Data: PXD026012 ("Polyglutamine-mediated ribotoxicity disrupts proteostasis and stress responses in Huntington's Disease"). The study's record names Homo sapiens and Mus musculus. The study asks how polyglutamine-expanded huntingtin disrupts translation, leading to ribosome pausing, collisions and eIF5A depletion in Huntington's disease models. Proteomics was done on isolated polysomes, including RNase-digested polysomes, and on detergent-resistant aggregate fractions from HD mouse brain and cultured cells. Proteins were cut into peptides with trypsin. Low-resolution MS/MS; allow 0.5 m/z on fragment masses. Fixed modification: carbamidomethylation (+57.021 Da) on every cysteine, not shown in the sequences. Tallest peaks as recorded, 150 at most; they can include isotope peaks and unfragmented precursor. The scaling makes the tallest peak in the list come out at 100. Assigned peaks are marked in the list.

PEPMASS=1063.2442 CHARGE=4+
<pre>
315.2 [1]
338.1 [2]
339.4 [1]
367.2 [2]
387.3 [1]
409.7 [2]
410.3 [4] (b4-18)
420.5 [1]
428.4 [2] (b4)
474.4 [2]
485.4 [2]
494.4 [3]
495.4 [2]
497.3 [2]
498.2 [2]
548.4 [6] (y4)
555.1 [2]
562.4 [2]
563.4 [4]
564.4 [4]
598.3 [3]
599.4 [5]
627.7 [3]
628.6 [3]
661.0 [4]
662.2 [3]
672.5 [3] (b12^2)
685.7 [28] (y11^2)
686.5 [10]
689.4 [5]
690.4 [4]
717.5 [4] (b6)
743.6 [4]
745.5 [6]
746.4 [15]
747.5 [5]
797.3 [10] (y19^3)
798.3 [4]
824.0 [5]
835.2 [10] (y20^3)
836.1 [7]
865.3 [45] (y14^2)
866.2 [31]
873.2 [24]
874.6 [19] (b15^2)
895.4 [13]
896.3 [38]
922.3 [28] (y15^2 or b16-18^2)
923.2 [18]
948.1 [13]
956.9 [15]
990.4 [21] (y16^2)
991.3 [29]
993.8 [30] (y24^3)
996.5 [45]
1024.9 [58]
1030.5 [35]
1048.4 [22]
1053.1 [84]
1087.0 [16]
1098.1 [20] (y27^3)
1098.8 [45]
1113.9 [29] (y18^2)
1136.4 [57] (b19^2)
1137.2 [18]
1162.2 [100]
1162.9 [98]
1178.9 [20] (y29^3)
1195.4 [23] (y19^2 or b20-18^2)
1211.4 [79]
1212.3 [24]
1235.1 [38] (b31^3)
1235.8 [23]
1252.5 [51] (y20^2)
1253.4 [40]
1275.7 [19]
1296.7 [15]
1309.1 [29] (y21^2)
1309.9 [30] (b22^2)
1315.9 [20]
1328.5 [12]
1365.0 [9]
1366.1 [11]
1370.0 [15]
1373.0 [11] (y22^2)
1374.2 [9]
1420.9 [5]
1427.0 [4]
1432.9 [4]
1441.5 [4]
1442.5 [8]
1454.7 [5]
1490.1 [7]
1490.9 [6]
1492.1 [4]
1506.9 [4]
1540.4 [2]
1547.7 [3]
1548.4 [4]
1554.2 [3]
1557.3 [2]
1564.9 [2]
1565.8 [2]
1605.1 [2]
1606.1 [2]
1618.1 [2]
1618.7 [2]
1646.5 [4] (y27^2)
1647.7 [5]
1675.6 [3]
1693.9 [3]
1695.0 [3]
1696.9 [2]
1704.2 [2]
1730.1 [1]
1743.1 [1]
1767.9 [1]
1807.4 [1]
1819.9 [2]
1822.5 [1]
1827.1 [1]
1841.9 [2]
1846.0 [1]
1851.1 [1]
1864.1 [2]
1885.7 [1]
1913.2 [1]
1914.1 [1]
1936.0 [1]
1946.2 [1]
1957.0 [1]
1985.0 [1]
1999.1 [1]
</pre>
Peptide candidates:
1) [Carbamyl]-ILSACEKNPTDAYQLNYDMHNPFDICAASYRPIYR, probability 30%